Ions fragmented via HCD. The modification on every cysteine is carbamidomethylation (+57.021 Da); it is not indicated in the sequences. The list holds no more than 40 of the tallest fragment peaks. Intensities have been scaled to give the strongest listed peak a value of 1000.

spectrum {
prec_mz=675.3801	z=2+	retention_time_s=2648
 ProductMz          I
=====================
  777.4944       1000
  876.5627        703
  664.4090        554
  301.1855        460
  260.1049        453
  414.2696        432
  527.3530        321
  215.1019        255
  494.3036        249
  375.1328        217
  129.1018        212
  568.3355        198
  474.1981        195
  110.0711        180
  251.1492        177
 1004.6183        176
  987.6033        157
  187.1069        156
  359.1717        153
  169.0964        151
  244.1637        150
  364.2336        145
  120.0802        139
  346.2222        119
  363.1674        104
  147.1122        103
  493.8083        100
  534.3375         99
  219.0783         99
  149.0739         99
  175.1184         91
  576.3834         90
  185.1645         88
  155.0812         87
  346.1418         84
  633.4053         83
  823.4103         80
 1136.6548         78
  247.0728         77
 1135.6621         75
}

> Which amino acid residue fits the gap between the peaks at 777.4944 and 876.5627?
The observed gap, 99.0683, agrees with the residue mass of valine (V), 99.0684.

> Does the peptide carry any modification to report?
None.

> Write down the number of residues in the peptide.
It has 12 residues.

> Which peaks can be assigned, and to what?
110.0711 = immonium H, 129.1018 = y1-H2O, 147.1122 = y1, 155.0812 = int(GP), 187.1069 = a2, 215.1019 = b2, 219.0783 = int(DM-CO), 244.1637 = y2, 247.0728 = int(DM), 251.1492 = int(LH), 260.1049 = int(MQ), 301.1855 = y3, 346.1418 = b3, 359.1717 = int(MQV), 364.2336 = int(LHL), 375.1328 = int(DMQ), 414.2696 = y4, 474.1981 = b4, 494.3036 = y9-NH3++, 527.3530 = y5, 568.3355 = y10++, 664.4090 = y6, 777.4944 = y7, 823.4103 = b7, 876.5627 = y8, 987.6033 = y9-NH3, 1004.6183 = y9, 1135.6621 = y10

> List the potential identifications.
VDMQVLHLLGPK (confidence 99%)

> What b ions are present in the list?
b2, b3, b4 and b7.

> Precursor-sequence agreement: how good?
The theoretical value, m/z 675.3841, yields a relative error of -6.0 ppm.